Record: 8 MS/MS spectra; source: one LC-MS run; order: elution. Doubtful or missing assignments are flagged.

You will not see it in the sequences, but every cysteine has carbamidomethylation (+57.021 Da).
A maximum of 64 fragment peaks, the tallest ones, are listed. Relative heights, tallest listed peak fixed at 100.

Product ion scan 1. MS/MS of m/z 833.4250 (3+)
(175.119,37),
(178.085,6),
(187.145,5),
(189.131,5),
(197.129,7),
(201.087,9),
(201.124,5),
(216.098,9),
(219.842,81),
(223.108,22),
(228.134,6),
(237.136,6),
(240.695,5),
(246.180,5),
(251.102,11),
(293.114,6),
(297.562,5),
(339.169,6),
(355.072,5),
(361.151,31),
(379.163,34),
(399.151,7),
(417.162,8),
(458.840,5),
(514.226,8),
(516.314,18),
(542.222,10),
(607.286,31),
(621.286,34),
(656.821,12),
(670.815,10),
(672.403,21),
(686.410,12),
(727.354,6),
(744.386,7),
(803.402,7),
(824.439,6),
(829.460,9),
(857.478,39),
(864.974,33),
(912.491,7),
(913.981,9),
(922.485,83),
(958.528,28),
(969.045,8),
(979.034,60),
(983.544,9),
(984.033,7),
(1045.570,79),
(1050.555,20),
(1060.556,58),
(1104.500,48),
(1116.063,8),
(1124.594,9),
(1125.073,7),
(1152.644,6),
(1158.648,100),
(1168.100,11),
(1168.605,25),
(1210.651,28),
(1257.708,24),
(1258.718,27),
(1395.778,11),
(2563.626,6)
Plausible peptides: none found

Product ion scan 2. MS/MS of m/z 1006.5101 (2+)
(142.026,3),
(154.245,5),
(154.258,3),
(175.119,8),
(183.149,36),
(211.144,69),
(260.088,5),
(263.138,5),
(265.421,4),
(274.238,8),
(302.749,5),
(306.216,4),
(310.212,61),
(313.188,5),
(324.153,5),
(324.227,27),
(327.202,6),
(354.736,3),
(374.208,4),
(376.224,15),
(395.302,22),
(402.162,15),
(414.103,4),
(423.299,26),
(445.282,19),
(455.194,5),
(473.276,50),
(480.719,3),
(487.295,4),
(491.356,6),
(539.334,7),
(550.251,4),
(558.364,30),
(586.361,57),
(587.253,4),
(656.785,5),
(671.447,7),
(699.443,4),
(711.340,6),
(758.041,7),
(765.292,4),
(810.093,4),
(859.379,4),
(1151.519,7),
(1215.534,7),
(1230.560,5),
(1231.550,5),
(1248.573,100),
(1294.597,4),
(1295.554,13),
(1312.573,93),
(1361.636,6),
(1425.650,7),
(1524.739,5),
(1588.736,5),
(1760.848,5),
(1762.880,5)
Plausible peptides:
* IPLVYLPPEMM(ox)YWNTK via the M+1 peak - low
* IPLVYLPPEM(ox)MYWNTK via the M+1 peak - low
Ions assigned for the leading candidate:
(142.026,3) <unknown>,
(154.245,5) <unknown>,
(154.258,3) <unknown>,
(175.119,8) <unknown>,
(183.149,36) <a2+>,
(211.144,69) <b2+>,
(260.088,5) <unknown>,
(263.138,5) <int VY>,
(265.421,4) <unknown>,
(274.238,8) <unknown>,
(302.749,5) <unknown>,
(306.216,4) <b3-H2O+>,
(310.212,61) <int PLV>,
(313.188,5) <unknown>,
(324.153,5) <int PPE>,
(324.227,27) <b3+>,
(327.202,6) <unknown>,
(354.736,3) <unknown>,
(374.208,4) <int YLP>,
(376.224,15) <int LVY>,
(395.302,22) <a4+>,
(402.162,15) <unknown>,
(414.103,4) <unknown>,
(423.299,26) <b4+>,
(445.282,19) <unknown>,
(455.194,5) <int PPEM>,
(473.276,50) <int PLVY>,
(480.719,3) <unknown>,
(487.295,4) <unknown>,
(491.356,6) <unknown>,
(539.334,7) <unknown>,
(550.251,4) <unknown>,
(558.364,30) <a5+>,
(586.361,57) <b5+>,
(587.253,4) <unknown>,
(656.785,5) <y10++>,
(671.447,7) <a6+>,
(699.443,4) <b6+>,
(711.340,6) <y5+>,
(758.041,7) <unknown>,
(765.292,4) <int PPEMM(ox)Y>,
(810.093,4) <unknown>,
(859.379,4) <unknown>,
(1151.519,7) <y9-CH4SO+>,
(1215.534,7) <y9+>,
(1230.560,5) <unknown>,
(1231.550,5) <unknown>,
(1248.573,100) <y10-CH4SO+>,
(1294.597,4) <unknown>,
(1295.554,13) <y10-NH3+>,
(1312.573,93) <y10+>,
(1361.636,6) <unknown>,
(1425.650,7) <y11+>,
(1524.739,5) <unknown>,
(1588.736,5) <y12+>,
(1760.848,5) <unknown>,
(1762.880,5) <unknown>

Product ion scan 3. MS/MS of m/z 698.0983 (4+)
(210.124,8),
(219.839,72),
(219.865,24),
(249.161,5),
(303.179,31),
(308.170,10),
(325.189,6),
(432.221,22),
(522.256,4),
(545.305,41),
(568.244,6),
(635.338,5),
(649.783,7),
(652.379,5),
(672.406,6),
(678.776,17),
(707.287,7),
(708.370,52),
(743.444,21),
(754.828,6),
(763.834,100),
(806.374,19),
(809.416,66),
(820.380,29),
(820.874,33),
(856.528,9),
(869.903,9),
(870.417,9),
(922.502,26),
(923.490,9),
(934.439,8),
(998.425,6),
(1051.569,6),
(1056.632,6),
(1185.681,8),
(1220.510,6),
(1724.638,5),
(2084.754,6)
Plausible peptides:
* LGHSDEDLMHYLDIVQLTYLEQR via the M+1 peak - high
Ions assigned:
(210.124,8) <unknown>,
(219.839,72) <unknown>,
(219.865,24) <unknown>,
(249.161,5) <unknown>,
(303.179,31) <y2+>,
(308.170,10) <b3+>,
(325.189,6) <unknown>,
(432.221,22) <y3+>,
(522.256,4) <unknown>,
(545.305,41) <y4+>,
(568.244,6) <b10++>,
(635.338,5) <unknown>,
(649.783,7) <b11++>,
(652.379,5) <unknown>,
(672.406,6) <unknown>,
(678.776,17) <unknown>,
(707.287,7) <unknown>,
(708.370,52) <y5+>,
(743.444,21) <unknown>,
(754.828,6) <b13-H2O++>,
(763.834,100) <b13++>,
(806.374,19) <unknown>,
(809.416,66) <y6+>,
(820.380,29) <b14++>,
(820.874,33) <b14++ M+1>,
(856.528,9) <unknown>,
(869.903,9) <b15++>,
(870.417,9) <unknown>,
(922.502,26) <y7+>,
(923.490,9) <unknown>,
(934.439,8) <unknown>,
(998.425,6) <b9+>,
(1051.569,6) <unknown>,
(1056.632,6) <unknown>,
(1185.681,8) <unknown>,
(1220.510,6) <unknown>,
(1724.638,5) <unknown>,
(2084.754,6) <unknown>

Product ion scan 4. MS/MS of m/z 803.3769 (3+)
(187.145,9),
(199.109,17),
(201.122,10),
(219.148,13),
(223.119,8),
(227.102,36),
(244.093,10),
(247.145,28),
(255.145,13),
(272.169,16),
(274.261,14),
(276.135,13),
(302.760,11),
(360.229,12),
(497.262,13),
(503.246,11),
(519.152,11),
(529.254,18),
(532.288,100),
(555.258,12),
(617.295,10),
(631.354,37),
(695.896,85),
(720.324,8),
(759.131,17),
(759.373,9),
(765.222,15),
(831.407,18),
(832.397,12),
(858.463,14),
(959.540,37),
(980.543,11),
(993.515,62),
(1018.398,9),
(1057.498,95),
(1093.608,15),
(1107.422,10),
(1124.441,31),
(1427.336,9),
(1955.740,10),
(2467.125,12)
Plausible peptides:
* VFIMDNCEDLIPEYLNFM(ox)K via the M+1 peak - fairly high
Ions assigned:
(187.145,9) <unknown>,
(199.109,17) <unknown>,
(201.122,10) <unknown>,
(219.148,13) <a2+>,
(223.119,8) <unknown>,
(227.102,36) <unknown>,
(244.093,10) <unknown>,
(247.145,28) <b2+>,
(255.145,13) <unknown>,
(272.169,16) <unknown>,
(274.261,14) <unknown>,
(276.135,13) <unknown>,
(302.760,11) <unknown>,
(360.229,12) <b3+>,
(497.262,13) <unknown>,
(503.246,11) <unknown>,
(519.152,11) <int DNCE>,
(529.254,18) <y8++>,
(532.288,100) <unknown>,
(555.258,12) <y4+>,
(617.295,10) <int PEYLN>,
(631.354,37) <unknown>,
(695.896,85) <unknown>,
(720.324,8) <unknown>,
(759.131,17) <unknown>,
(759.373,9) <unknown>,
(765.222,15) <unknown>,
(831.407,18) <y6+>,
(832.397,12) <unknown>,
(858.463,14) <unknown>,
(959.540,37) <unknown>,
(980.543,11) <unknown>,
(993.515,62) <unknown>,
(1018.398,9) <unknown>,
(1057.498,95) <y8+>,
(1093.608,15) <unknown>,
(1107.422,10) <b9-NH3+>,
(1124.441,31) <b9+>,
(1427.336,9) <unknown>,
(1955.740,10) <unknown>,
(2467.125,12) <unknown>

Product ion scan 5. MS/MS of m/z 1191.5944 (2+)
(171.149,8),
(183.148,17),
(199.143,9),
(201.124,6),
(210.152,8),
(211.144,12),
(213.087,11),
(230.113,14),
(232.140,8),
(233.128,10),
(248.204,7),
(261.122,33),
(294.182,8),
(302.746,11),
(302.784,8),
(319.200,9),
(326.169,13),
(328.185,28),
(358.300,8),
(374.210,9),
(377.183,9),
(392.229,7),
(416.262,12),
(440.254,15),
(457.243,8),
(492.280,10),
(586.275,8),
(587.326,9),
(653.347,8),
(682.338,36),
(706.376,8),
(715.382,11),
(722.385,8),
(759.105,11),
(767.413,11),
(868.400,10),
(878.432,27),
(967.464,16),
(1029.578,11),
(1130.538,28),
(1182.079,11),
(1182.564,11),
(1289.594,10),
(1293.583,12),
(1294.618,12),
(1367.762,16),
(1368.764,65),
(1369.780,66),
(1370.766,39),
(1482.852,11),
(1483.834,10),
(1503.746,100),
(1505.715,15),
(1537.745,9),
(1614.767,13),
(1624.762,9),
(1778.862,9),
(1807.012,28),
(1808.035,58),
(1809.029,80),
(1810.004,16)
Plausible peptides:
* YPITQFQPLYYVADSFETAK via the M+1 peak - high
Ions assigned:
(171.149,8) <unknown>,
(183.148,17) <unknown>,
(199.143,9) <unknown>,
(201.124,6) <y2-NH3+>,
(210.152,8) <unknown>,
(211.144,12) <unknown>,
(213.087,11) <unknown>,
(230.113,14) <unknown>,
(232.140,8) <unknown>,
(233.128,10) <a2+>,
(248.204,7) <unknown>,
(261.122,33) <b2+>,
(294.182,8) <unknown>,
(302.746,11) <unknown>,
(302.784,8) <unknown>,
(319.200,9) <y3+>,
(326.169,13) <unknown>,
(328.185,28) <unknown>,
(358.300,8) <unknown>,
(374.210,9) <b3+>,
(377.183,9) <int TQF>,
(392.229,7) <unknown>,
(416.262,12) <unknown>,
(440.254,15) <unknown>,
(457.243,8) <b4-H2O+>,
(492.280,10) <unknown>,
(586.275,8) <unknown>,
(587.326,9) <unknown>,
(653.347,8) <unknown>,
(682.338,36) <y6+>,
(706.376,8) <unknown>,
(715.382,11) <unknown>,
(722.385,8) <unknown>,
(759.105,11) <unknown>,
(767.413,11) <unknown>,
(868.400,10) <y8+>,
(878.432,27) <b7+>,
(967.464,16) <y9+>,
(1029.578,11) <unknown>,
(1130.538,28) <y10+>,
(1182.079,11) <p-H2O++>,
(1182.564,11) <p-NH3++>,
(1289.594,10) <unknown>,
(1293.583,12) <y11+>,
(1294.618,12) <unknown>,
(1367.762,16) <unknown>,
(1368.764,65) <unknown>,
(1369.780,66) <unknown>,
(1370.766,39) <unknown>,
(1482.852,11) <unknown>,
(1483.834,10) <unknown>,
(1503.746,100) <y13+>,
(1505.715,15) <unknown>,
(1537.745,9) <unknown>,
(1614.767,13) <y14-NH3+>,
(1624.762,9) <unknown>,
(1778.862,9) <y15+>,
(1807.012,28) <unknown>,
(1808.035,58) <unknown>,
(1809.029,80) <unknown>,
(1810.004,16) <unknown>

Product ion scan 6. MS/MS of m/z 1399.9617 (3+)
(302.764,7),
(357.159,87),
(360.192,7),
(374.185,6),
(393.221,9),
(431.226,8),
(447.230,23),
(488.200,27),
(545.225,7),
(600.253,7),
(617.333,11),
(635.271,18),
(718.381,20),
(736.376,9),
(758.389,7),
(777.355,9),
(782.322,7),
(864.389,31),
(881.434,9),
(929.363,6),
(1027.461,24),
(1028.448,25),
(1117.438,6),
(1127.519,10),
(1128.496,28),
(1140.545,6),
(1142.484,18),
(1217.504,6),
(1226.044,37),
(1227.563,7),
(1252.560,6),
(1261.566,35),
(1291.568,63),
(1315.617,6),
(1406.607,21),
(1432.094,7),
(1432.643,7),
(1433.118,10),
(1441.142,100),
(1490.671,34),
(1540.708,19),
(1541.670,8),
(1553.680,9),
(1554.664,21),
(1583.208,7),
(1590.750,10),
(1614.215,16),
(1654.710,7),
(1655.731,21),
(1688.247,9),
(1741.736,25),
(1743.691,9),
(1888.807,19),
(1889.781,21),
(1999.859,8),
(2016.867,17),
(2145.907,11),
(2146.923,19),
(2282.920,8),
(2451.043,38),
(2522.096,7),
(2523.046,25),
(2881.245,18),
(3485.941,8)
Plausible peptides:
* GMPMQMFFM(ox)VVPYVAPAHEQFSTFDYTYSCGIGSGAR via the M+2 peak - low
* GMPMQM(ox)FFMVVPYVAPAHEQFSTFDYTYSCGIGSGAR via the M+2 peak - very low
Ions assigned for the leading candidate:
(302.764,7) <unknown>,
(357.159,87) <int PMQ>,
(360.192,7) <int VPY>,
(374.185,6) <unknown>,
(393.221,9) <unknown>,
(431.226,8) <int PYVA>,
(447.230,23) <y5+>,
(488.200,27) <int MPMQ>,
(545.225,7) <b5+>,
(600.253,7) <unknown>,
(617.333,11) <y7+>,
(635.271,18) <unknown>,
(718.381,20) <unknown>,
(736.376,9) <unknown>,
(758.389,7) <unknown>,
(777.355,9) <y8+>,
(782.322,7) <unknown>,
(864.389,31) <y9+>,
(881.434,9) <unknown>,
(929.363,6) <unknown>,
(1027.461,24) <y10+>,
(1028.448,25) <unknown>,
(1117.438,6) <b9+>,
(1127.519,10) <unknown>,
(1128.496,28) <y11+>,
(1140.545,6) <unknown>,
(1142.484,18) <unknown>,
(1217.504,6) <y22-NH3++>,
(1226.044,37) <y22++>,
(1227.563,7) <unknown>,
(1252.560,6) <y23-H2O++>,
(1261.566,35) <y23++>,
(1291.568,63) <y12+>,
(1315.617,6) <unknown>,
(1406.607,21) <y13+>,
(1432.094,7) <unknown>,
(1432.643,7) <y26-NH3++>,
(1433.118,10) <unknown>,
(1441.142,100) <y26++>,
(1490.671,34) <y27++>,
(1540.708,19) <unknown>,
(1541.670,8) <unknown>,
(1553.680,9) <y14+>,
(1554.664,21) <unknown>,
(1583.208,7) <unknown>,
(1590.750,10) <unknown>,
(1614.215,16) <unknown>,
(1654.710,7) <y15+>,
(1655.731,21) <unknown>,
(1688.247,9) <unknown>,
(1741.736,25) <y16+>,
(1743.691,9) <unknown>,
(1888.807,19) <y17+>,
(1889.781,21) <unknown>,
(1999.859,8) <y18-NH3+>,
(2016.867,17) <y18+>,
(2145.907,11) <y19+>,
(2146.923,19) <y19+ M+1>,
(2282.920,8) <unknown>,
(2451.043,38) <y22+>,
(2522.096,7) <y23+>,
(2523.046,25) <unknown>,
(2881.245,18) <y26+>,
(3485.941,8) <unknown>

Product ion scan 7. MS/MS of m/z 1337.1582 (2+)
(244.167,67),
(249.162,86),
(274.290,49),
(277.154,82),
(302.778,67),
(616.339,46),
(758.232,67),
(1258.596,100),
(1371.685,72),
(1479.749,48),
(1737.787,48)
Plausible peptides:
* YLLNFGEVSDYLGYNALSDFFPK via the M+1 peak - low
Ions assigned:
(244.167,67) <y2+>,
(249.162,86) <a2+>,
(274.290,49) <unknown>,
(277.154,82) <b2+>,
(302.778,67) <unknown>,
(616.339,46) <unknown>,
(758.232,67) <unknown>,
(1258.596,100) <y11+>,
(1371.685,72) <y12+>,
(1479.749,48) <unknown>,
(1737.787,48) <unknown>

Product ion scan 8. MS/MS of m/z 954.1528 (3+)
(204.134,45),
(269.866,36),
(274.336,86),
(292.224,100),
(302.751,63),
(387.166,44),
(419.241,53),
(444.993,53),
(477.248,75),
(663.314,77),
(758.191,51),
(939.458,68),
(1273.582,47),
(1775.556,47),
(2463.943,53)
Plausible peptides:
* EAWLNTLVTAEVIFWFYIGECIGK via the M+1 peak - low
* EAWLN(deam)TLVTAEVIFWFYIGECIGK - very low
Ions assigned for the leading candidate:
(204.134,45) <y2+>,
(269.866,36) <unknown>,
(274.336,86) <unknown>,
(292.224,100) <unknown>,
(302.751,63) <unknown>,
(387.166,44) <b3+>,
(419.241,53) <unknown>,
(444.993,53) <unknown>,
(477.248,75) <y4+>,
(663.314,77) <y6+>,
(758.191,51) <unknown>,
(939.458,68) <y8+>,
(1273.582,47) <unknown>,
(1775.556,47) <unknown>,
(2463.943,53) <unknown>

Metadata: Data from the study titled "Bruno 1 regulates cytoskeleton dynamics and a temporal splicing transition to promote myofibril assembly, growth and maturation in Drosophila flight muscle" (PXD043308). organism=Drosophila melanogaster. Sample details: material: flight muscle. Proteins were digested with trypsin. For these measurements the instrument was Q Exactive HF and fragmentation was done by HCD.